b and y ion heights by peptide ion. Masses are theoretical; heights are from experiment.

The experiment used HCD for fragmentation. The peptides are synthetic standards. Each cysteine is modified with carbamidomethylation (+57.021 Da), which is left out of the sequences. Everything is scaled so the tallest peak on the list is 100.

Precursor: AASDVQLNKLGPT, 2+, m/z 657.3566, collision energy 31
120.066	38	y1
143.081	33	b2
217.118	100	y2
230.114	14	b3
274.140	33	y3
345.140	52	b4
387.224	10	y4
435.756	5	y8 2+
444.209	24	b5
515.319	14	y5
572.267	10	b6
629.362	57	y6
685.352	14	b7
742.446	67	y7
799.394	5	b8
870.504	43	y8
1040.573	14	b10
1084.600	5	y10
1097.595	19	b11
1171.632	5	y11

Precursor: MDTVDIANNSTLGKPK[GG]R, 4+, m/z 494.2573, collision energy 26
175.119	6	y1
247.075	10	b2
348.122	9	b3
350.217	7	y5 2+
406.759	14	y6 2+
410.230	5	y10 3+
447.191	5	b4
457.283	31	y7 2+
500.799	35	y8 2+
514.310	27	y3
542.969	8	y14 3+
557.820	51	y9 2+
562.218	49	b5
614.841	100	y10 2+
650.360	59	y11 2+
675.302	26	b6
699.426	17	y5
706.902	6	y12 2+
746.339	4	b7
764.416	11	y13 2+
812.510	5	y6

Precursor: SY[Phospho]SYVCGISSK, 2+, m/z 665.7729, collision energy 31
147.113	31	y1
234.145	17	y2
321.177	46	y3
331.069	94	b2
418.101	50	b3
434.261	5	y4
491.282	33	y5
581.164	18	b4
651.313	94	y6
750.381	61	y7
913.445	37	y8
1000.477	100	y9
1243.506	10	y10

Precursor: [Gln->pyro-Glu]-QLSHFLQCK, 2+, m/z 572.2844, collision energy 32
147.113	79	y1
225.123	10	b2
307.143	96	y2
416.710	51	y6 2+
435.202	29	y3
449.214	98	b4
460.226	28	y7 2+
548.286	57	y4
596.283	80	b5
695.354	100	y5
709.367	67	b6
837.425	46	b7
919.445	13	y7
997.456	14	b8

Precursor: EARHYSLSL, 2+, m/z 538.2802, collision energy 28
132.102	16	y1
219.134	81	y2
329.159	13	b5 2+
332.218	8	y3
357.188	8	b3
372.675	91	b6 2+
419.250	3	y4
429.217	55	b7 2+
472.733	100	b8 2+
473.759	6	y8 2+
494.247	22	b4
582.313	2	y5
657.310	28	b5
719.372	2	y6
744.342	49	b6
857.426	60	b7
875.473	3	y7
944.458	13	b8

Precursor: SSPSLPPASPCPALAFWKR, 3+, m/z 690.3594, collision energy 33
175.071	2	b2
175.119	13	y1
359.156	4	b4
472.240	1	b5
494.790	4	y8 2+
574.805	1	y9 2+
623.332	8	y10 2+
636.362	5	y4
666.848	6	y11 2+
702.366	1	y12 2+
707.399	7	y5
750.893	12	y13 2+
799.419	100	y14 2+
820.483	4	y6
988.573	18	y8
1148.603	2	y9
1245.656	12	y10
1332.688	1	y11

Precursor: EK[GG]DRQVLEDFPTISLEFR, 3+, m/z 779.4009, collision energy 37
175.119	15	y1
322.187	33	y2
326.177	1	y5 2+
372.188	3	b2
386.191	3	b5 2+
435.725	5	b6 2+
451.230	8	y3
481.769	10	y8 2+
492.267	3	b7 2+
564.314	11	y4
614.302	4	b9 2+
643.316	6	b4
651.346	49	y5
764.430	39	y6
771.374	11	b5
865.478	47	y7
870.443	15	b6
962.531	100	y8
983.007	1	y16 2+
983.527	8	b7
1109.599	12	y9
1112.569	6	b8
1224.626	6	y10
1227.596	50	b9
1353.668	5	y11
1374.665	7	b10

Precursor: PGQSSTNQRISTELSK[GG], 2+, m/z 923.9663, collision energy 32
155.081	5	b2
261.156	58	y1
283.140	33	b3
348.188	100	y2
370.172	13	b4
461.272	22	y3
590.314	5	y4
693.834	19	b13 2+
778.394	8	y6
793.892	8	b15 2+
956.454	13	b9
1047.579	8	y8
1069.538	12	b10
1156.571	7	b11
1175.638	8	y9
1257.618	5	b12
1289.681	15	y10
1386.661	45	b13
1390.729	11	y11
1499.745	23	b14
1564.792	25	y13
1586.777	14	b15